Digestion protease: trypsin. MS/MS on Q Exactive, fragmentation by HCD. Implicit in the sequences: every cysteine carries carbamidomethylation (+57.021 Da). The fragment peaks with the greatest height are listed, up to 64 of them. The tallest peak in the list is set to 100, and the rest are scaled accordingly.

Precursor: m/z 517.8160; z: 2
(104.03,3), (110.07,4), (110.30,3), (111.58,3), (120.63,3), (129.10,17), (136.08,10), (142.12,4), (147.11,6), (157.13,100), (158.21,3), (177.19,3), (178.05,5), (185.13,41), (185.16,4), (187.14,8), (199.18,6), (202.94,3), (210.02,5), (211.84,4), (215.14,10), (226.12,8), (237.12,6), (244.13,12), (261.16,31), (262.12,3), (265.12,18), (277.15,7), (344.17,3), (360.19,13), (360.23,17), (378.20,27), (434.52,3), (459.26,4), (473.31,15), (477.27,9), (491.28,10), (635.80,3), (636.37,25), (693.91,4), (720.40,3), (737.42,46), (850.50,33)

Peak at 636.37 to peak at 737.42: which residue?
Gap: 101.05 | Match: threonine (T) | Residue mass: 101.05

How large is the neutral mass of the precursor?
1033.617 Da, from (m/z − 1.00728) × 2.

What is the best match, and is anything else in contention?
1. AIITYLVNK (0.99)

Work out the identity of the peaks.
129.10  y1-H2O
136.08  imm Y
147.11  y1
157.13  a2
185.13  b2
187.14  internal IT-CO
215.14  internal IT
237.12  internal TY-CO
244.13  y2-NH3
261.16  y2
265.12  internal TY
277.15  internal YL
360.23  y3
378.20  internal ITY
473.31  y4
477.27  internal TYLV
491.28  internal IITY
636.37  y5
737.42  y6
850.50  y7

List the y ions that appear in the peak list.
y1, y2, y3, y4, y5, y6 and y7.

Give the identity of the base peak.
Peak at m/z 157.13, assigned a2: the first 2 residues (AI), charge 1+, minus CO.